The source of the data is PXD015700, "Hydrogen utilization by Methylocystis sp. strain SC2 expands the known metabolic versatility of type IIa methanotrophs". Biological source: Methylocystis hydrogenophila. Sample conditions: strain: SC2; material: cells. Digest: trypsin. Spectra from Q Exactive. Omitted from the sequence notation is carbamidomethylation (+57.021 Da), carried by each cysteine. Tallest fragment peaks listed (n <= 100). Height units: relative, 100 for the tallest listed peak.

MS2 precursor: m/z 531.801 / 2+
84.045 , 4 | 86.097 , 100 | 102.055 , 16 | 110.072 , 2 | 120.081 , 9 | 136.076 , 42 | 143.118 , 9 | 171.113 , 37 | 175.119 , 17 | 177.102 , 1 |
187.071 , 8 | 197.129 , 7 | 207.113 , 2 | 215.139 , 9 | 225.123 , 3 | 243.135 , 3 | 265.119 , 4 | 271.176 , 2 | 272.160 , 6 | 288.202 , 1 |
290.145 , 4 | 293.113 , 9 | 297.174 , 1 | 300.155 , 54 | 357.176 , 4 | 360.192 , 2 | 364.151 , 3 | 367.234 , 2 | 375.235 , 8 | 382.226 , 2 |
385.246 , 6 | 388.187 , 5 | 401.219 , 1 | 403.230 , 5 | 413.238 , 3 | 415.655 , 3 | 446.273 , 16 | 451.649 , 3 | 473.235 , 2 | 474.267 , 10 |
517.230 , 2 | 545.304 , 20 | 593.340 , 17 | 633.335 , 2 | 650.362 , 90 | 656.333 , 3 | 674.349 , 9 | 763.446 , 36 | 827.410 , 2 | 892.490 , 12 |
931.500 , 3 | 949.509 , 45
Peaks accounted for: y1 +R (175.119), y2 +L (288.202), y3 +S (375.235), y4 +A (446.273), y5 +F (593.340), y5^2 (297.174), y6 +G (650.362), y7 +I (763.446), y7^2 (382.226), y8 +E (892.490), y9 +G (949.509), b2 +IG (171.113), b3 +E (300.155), b4 +I (413.238), y2-NH3 (271.176), y6-NH3 (633.335), y9-H2O (931.500), a2 (143.118), a3 (272.160), a4 (385.246), internal GE (187.071), internal EI-CO (215.139), internal EI-H2O (225.123), internal EI (243.135), internal GEIG (357.176), immonium E-H2O (84.045), immonium L/I (86.097), immonium E (102.055), immonium F (120.081)
Interpretation: IGEIGFASLR - very strong
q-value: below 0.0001; Source protein: 4-hydroxy-tetrahydrodipicolinate reductase (dapB, A0ABX6EC83); Location: 198-207